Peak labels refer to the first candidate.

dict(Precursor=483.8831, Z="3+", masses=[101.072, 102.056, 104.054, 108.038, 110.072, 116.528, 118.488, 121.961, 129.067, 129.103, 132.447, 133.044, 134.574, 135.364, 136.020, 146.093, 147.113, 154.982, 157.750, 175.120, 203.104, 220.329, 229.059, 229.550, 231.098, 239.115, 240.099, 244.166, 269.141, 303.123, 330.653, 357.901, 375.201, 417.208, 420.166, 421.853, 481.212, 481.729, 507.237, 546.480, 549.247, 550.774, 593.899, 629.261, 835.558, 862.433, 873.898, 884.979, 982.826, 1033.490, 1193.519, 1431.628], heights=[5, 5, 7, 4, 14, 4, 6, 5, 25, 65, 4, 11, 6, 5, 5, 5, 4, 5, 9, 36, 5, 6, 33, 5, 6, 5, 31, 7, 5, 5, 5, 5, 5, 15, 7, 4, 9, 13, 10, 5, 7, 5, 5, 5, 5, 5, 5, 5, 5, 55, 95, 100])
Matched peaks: 175.120 y1; 375.201 y3; 549.247 y4; 417.208 y6²⁺; 481.729 y7²⁺; 1033.490 y8; 1193.519 y9; 239.115 b2-H2O; 240.099 b2-NH3; 629.261 b10-H2O²⁺; 101.072 a1; 102.056 Imm-E; 133.044 Imm-C(cam)
Potential peptides:
  QQC[+57.0215]AERQC[+71.0371]AER (fair)
Observed mass: 1448.627 Da

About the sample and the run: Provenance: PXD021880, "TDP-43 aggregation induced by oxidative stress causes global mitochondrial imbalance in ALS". The specimen is from Mus musculus. Protease: trypsin. Run on Q Exactive HF. These are deconvoluted peaks, so an ion of higher charge, the precursor included, can appear at its 1+ m/z.